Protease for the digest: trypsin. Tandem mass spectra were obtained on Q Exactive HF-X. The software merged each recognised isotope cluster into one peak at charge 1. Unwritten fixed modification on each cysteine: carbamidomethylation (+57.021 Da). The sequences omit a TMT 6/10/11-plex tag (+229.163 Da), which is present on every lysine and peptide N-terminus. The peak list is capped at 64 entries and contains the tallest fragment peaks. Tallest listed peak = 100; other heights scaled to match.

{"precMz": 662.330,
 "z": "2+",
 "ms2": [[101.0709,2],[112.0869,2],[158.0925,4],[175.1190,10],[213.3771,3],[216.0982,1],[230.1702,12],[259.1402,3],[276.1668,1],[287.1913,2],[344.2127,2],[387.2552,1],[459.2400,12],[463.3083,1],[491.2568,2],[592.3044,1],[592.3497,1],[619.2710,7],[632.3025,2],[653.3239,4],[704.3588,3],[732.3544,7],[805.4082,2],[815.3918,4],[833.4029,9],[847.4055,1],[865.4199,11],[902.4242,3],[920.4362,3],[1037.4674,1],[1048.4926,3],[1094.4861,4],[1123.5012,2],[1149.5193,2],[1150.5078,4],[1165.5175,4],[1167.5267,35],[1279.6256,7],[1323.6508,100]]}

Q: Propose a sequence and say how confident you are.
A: GGDCLTSQTR 99%

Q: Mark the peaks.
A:
  175.1190 y1 +R
  276.1668 y2 +T
  491.2568 y4 +SQ
  592.3044 y5 +T
  865.4199 y7 +CL
  1037.4674 y9 +GD
  287.1913 b1 +G
  344.2127 b2 +G
  459.2400 b3 +D
  619.2710 b4 +C
  732.3544 b5 +L
  833.4029 b6 +T
  920.4362 b7 +S
  1048.4926 b8 +Q
  158.0925 y1-NH3
  259.1402 y2-NH3
  847.4055 y7-H2O
  815.3918 b6-H2O
  902.4242 b7-H2O
  704.3588 a5
  805.4082 a6
  653.3239 p-H2O(2+)
  1323.6508 p
  101.0709 immonium Q
  112.0869 immonium R-NH3
  230.1702 intact tag

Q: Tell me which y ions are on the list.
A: y1, y2, y4, y5, y7 and y9.

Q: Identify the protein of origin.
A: DnaJ homolog subfamily C member 10 (DNAJC10, Q8IXB1), residues 267 to 276.

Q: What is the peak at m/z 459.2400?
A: The annotation at m/z 459.2400 is b3, which stands for the first 3 residues (GGD), charge 1+.

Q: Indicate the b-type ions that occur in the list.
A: b1, b2, b3, b4, b5, b6, b7 and b8.